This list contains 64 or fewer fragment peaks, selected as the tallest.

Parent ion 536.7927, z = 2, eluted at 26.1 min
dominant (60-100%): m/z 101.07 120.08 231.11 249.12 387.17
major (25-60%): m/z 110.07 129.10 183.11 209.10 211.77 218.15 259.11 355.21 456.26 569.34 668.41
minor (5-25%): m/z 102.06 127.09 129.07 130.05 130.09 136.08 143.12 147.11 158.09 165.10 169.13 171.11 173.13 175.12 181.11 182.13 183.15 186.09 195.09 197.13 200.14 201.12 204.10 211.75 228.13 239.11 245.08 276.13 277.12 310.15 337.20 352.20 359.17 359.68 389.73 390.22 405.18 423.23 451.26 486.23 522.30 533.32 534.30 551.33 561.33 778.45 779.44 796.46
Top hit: EFQVLTHAK [almost certain]
Precursor mass error: -0.4 ppm | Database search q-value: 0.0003 | Residues the ladder does not order: E1-F2
Peaks accounted for: imm. Q = 101.07, a1+ = 102.06, imm. H = 110.07, imm. F = 120.08, y1-H2O+ = 129.10, y1-NH3+ = 130.09, y1+ = 147.11, internal-HA-CO = 181.11, y2-H2O+ = 200.14, y2-NH3+ = 201.12, internal-HA = 209.10, y2+ = 218.15, internal-QV = 228.13, internal-TH = 239.11, a2+ = 249.12, b2-H2O+ = 259.11, internal-FQ = 276.13, b2+ = 277.12, internal-THA = 310.15, y3-H2O+ = 337.20, internal-LTH = 352.20, y3+ = 355.21, b3-H2O+ = 387.17, y7-H2O++ = 389.73, y7-NH3++ = 390.22, b3+ = 405.18, internal-LTHA = 423.23, internal-VLTH = 451.26, y4+ = 456.26, b4-H2O+ = 486.23, y5-H2O+ = 551.33, y5+ = 569.34, y6+ = 668.41, y7-H2O+ = 778.45, y7-NH3+ = 779.44, y7+ = 796.46

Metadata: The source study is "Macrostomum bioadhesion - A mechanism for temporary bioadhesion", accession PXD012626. The sample was taken from Macrostomum lignano. Experimental condition: strain: DV1. Peptides were produced with trypsin as the protease. Note that the data were acquired on Q Exactive with HCD fragmentation.